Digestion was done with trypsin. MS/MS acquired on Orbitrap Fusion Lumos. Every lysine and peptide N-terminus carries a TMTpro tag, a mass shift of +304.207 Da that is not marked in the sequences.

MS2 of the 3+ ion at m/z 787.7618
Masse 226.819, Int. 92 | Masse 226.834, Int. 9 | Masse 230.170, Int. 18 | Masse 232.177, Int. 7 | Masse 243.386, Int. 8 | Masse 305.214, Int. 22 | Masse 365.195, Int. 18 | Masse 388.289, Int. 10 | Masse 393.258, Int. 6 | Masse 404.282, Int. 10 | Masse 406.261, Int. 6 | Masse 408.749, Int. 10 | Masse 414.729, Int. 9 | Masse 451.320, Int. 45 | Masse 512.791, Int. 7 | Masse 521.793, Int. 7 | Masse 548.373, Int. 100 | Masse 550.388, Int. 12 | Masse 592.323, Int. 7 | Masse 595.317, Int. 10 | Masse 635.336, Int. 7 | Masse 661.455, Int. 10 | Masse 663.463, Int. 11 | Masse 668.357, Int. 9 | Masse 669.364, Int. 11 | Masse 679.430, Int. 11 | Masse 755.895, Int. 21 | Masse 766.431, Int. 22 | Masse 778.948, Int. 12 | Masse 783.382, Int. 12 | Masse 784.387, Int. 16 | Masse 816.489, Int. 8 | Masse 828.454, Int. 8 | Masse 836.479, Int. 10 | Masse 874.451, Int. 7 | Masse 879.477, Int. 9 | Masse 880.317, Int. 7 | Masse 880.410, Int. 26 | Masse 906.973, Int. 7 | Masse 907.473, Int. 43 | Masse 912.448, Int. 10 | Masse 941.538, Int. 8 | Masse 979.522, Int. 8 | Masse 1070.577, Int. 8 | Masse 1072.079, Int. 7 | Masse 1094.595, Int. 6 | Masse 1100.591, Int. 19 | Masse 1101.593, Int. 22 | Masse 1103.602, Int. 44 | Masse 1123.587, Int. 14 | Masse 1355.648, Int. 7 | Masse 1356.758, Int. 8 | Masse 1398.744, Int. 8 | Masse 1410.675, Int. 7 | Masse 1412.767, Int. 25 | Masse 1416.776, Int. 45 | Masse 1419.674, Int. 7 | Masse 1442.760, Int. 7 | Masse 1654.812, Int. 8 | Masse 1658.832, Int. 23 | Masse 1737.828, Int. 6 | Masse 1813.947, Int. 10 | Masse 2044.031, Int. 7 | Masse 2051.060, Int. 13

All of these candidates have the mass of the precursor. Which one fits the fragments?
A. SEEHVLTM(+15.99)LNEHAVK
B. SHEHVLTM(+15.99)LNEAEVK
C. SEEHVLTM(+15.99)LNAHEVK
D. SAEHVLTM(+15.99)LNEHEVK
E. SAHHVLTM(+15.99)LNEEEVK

Answer: D

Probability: 99%
Peak identities:
y_1 +K: 451.320
y_2 +V: 550.388
y_3 +E: 679.430
y_4 +H: 816.489
y_4++: 408.749
b_3 +SAE: 592.323
b_4++ +H: 365.195
b_5 +V: 828.454
b_5++: 414.729
b_6 +L: 941.538
b_7++ +T: 521.793
b_8++ +M(+15.99): 595.317
b_7-H2O++: 512.791
b_10-H2O: 1398.744
precursor-CH4SO+++: 766.431
whole tag: 305.214